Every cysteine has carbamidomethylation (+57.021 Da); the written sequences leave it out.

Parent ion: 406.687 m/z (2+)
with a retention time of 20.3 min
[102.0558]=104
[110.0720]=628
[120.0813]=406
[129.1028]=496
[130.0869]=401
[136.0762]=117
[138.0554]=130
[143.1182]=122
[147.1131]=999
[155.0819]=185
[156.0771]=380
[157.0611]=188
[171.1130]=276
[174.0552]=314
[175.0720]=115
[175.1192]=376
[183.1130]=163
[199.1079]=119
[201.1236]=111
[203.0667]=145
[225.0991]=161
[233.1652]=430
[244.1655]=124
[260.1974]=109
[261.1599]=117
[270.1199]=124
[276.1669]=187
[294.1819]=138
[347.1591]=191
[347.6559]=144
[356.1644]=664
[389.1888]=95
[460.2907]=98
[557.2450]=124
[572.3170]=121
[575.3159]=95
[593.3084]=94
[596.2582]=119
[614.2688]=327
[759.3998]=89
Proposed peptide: TPGTWNH (confidence 99%)
PTMs: none | Theoretical neutral mass: 811.3613 Da | Cleavages seen: 5 of 6 | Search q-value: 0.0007 | Taxon: Homo sapiens | Peptide ends: one end was not made by the enzyme | Residues whose order the peaks leave open: T4-W5
Fragment assignments:
immonium H: 110.0720
y1: 156.0771
a2: 171.1130
b2: 199.1079
y2: 270.1199
y6-18(2+): 347.1591
y6(2+): 356.1644
y4: 557.2450
y5-18: 596.2582
y5: 614.2688

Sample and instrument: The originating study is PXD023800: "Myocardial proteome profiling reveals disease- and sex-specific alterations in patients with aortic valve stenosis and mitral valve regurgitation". Species of origin: Homo sapiens. Recorded for this sample: run type: pooled QC; method: Q Exactive HF-X, label-free data-dependent acquisition, unfractionated. Protease: trypsin. Fragmentation used: HCD.